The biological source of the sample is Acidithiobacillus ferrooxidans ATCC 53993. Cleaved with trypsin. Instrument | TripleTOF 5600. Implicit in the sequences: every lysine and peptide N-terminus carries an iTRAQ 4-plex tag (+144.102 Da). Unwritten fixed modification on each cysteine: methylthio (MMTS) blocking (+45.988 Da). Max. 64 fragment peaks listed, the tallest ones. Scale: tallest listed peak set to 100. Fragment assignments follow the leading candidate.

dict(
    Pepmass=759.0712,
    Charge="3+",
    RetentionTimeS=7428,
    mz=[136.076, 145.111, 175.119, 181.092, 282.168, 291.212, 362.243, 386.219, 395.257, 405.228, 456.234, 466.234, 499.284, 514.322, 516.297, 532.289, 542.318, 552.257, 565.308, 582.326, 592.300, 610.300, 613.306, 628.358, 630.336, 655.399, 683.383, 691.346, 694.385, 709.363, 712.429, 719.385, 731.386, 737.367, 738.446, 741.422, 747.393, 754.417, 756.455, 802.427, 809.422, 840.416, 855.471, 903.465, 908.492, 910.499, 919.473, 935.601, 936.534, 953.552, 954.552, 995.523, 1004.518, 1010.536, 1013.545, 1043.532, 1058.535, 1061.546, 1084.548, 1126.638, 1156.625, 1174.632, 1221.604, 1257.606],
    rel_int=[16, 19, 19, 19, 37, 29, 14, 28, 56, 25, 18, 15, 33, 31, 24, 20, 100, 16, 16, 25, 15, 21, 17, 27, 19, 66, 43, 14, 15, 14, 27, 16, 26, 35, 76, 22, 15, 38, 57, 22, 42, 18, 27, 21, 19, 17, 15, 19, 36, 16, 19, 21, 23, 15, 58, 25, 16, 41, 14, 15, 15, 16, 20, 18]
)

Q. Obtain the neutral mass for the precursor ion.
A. Result 2274.192 Da; calc: (m/z − 1.00728) × 3.

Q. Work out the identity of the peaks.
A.
y1 +R	175.119
y4 +PML	516.297
y5 +N	630.336
y6 +T	731.386
y7 +A	802.427
y8 +T	903.465
y9 +T	1004.518
y10 +G	1061.546
y11 +L	1174.632
b1 +H	282.168
b2 +L	395.257
b3 +F	542.318
b4 +I	655.399
b5 +T	756.455
b7 +PT	954.552
y5-NH3	613.306
y10-H2O	1043.532
y11-H2O	1156.625
b5-H2O	738.446
b7-H2O	936.534
a3	514.322
whole tag	145.111

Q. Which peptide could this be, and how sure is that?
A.
* HLFITPTM(ox)LGTTATNPMLR: secure

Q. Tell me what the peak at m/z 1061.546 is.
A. Peak at m/z 1061.546, assigned y10: the last 10 residues (GTTATNPMLR), charge 1+.

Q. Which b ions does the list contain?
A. b1, b2, b3, b4, b5 and b7.

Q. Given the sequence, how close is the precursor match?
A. theoretical_mz=759.0735; error=-3.0 ppm.

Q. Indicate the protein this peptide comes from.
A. cytochrome-c oxidase (coxB, O33825), residues 201 to 219 (shared; other genes: 1).